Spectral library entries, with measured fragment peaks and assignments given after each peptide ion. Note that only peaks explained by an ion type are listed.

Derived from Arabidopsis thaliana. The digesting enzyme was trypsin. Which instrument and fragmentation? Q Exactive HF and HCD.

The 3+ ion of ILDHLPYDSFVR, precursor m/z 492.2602
110.07 19 Imm-H
120.08 100 Imm-F
136.08 14 Imm-Y
175.12 25 y1
199.18 13 a2
219.15 64 internal-FV-CO
223.16 3 internal-HL-CO
225.10 3 internal-DH-CO
247.14 12 internal-FV
251.15 7 internal-HL
253.09 22 internal-DH
274.19 7 y2
366.18 49 internal-LDH
376.15 2 internal-PYD
421.26 11 y3
442.22 6 y7^2+
451.27 12 a4
479.26 23 b4
508.29 31 y4
564.35 5 a5
567.29 2 y9^2+
592.35 15 b5
623.31 33 y5
689.40 3 b6
786.38 9 y6
883.43 50 y7
996.52 8 y8
Chance of being right: 0.99

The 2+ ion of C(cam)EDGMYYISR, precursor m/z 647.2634
133.04 44 a1
136.08 36 Imm-Y
173.13 4 internal-IS-CO
175.12 19 y1
201.12 3 internal-IS
262.09 70 a2
262.15 33 y2
290.08 44 b2
302.10 10 internal-EDG
375.23 26 y3
387.09 4 b3-H2O
405.11 19 b3
462.13 12 b4
538.30 41 y4
593.18 3 b5
638.26 17 p-H2O^2+
701.36 68 y5
832.40 12 y6
872.40 3 y7-NH3
889.42 54 y7
987.43 4 y8-NH3
1004.45 100 y8
1115.48 4 y9-H2O
1133.49 16 y9
Chance of being right: 0.99

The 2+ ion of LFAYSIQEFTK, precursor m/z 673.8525
102.06 6 Imm-E
120.08 100 Imm-F
129.10 45 y1-H2O
130.09 19 y1-NH3
136.08 39 Imm-Y
147.11 26 y1
173.13 5 internal-SI-CO
201.12 10 internal-SI
233.17 80 a2
261.16 58 b2
332.20 19 b3
395.23 6 y3
524.27 10 y4
652.33 12 y5
765.42 7 y6
852.45 37 y7
1015.51 28 y8
1086.55 46 y9
Chance of being right: 0.99

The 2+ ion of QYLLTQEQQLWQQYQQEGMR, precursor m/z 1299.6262
175.12 31 y1
258.11 6 internal-QE
264.13 12 a2
292.13 47 b2
363.18 58 y3
387.20 10 b3-H2O
388.19 29 b3-NH3
405.21 82 b3
492.22 49 y4
500.28 10 b4-H2O
514.22 6 internal-QEQQ
518.30 21 b4
601.34 12 b5-H2O
602.32 27 b5-NH3
619.34 6 b5
620.28 50 y5
747.41 11 b6
748.34 59 y6
859.42 23 b7-NH3
876.44 7 b7
911.40 65 y7
1039.46 60 y8
1114.54 8 b9-H2O
1115.53 12 b9-NH3
1150.47 13 y9-NH3
1167.52 88 y9
1228.61 13 b10-NH3
1245.66 10 b10
1290.62 34 p-H2O^2+
1291.10 43 p-NH3^2+
1353.60 100 y10
1431.73 7 b11
1466.70 42 y11
1594.74 30 y12
1722.79 24 y13
1851.84 24 y14
1979.92 9 y15
Chance of being right: 0.99

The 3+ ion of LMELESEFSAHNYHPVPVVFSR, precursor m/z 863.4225
104.05 6 Imm-M
110.07 25 Imm-H
136.08 5 Imm-Y
169.13 60 internal-PV-CO
175.12 8 y1
197.13 8 internal-PV
215.14 8 internal-EL-CO
217.14 100 a2
225.12 5 internal-EL-H2O
243.13 24 internal-EL
245.13 69 b2
261.09 22 internal-ME
346.18 5 a3
372.18 5 internal-ELE
374.17 94 b3
487.26 7 b4
503.22 6 internal-MELE
616.31 9 b5
657.85 7 y11^2+
704.41 62 y6
726.38 11 y12^2+
761.90 9 y13^2+
805.41 24 y14^2+
844.86 7 b14^2+
878.94 32 y15^2+
900.53 92 y8
943.47 19 y16^2+
986.99 73 y17^2+
1037.58 19 y9
1051.50 59 y18^2+
1108.04 24 y19^2+
1163.56 18 y20-H2O^2+
1172.58 35 y20^2+
1200.63 6 y10
1314.69 8 y11
Chance of being right: 0.99